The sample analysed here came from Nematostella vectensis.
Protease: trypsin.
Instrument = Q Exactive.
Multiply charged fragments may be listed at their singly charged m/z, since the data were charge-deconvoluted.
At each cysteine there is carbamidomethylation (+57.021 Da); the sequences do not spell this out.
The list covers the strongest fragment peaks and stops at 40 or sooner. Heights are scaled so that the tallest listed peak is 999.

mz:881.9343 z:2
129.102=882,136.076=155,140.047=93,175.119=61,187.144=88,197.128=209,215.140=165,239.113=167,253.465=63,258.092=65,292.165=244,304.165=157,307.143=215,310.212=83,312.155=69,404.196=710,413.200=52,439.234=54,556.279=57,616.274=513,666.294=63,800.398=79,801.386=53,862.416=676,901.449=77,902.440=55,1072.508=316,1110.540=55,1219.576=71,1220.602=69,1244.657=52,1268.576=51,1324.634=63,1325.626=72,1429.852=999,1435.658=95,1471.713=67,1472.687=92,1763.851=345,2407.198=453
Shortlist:
* ITLSEFGTNALPDPCK (confidence 0.99)
Chemical formula: C77H123N19O26S | Matched intensity: 45% | Bond coverage: 9 of 15 | Protein: Uncharacterized protein (NEMVEDRAFT_v1g222532, A7T5C2) | Residues: 92-107 | Observed mass: 1761.854 Da
Peak identities:
mz,ion
129.102,y1-H2O
404.196,y3
616.274,y5
1072.508,y10
307.143,y2
197.128,b2-H2O
215.140,b2
1435.658,y13
187.144,a2
310.212,b3-H2O
800.398,y7
1219.576,y11
666.294,y12-NH3++
1244.657,b12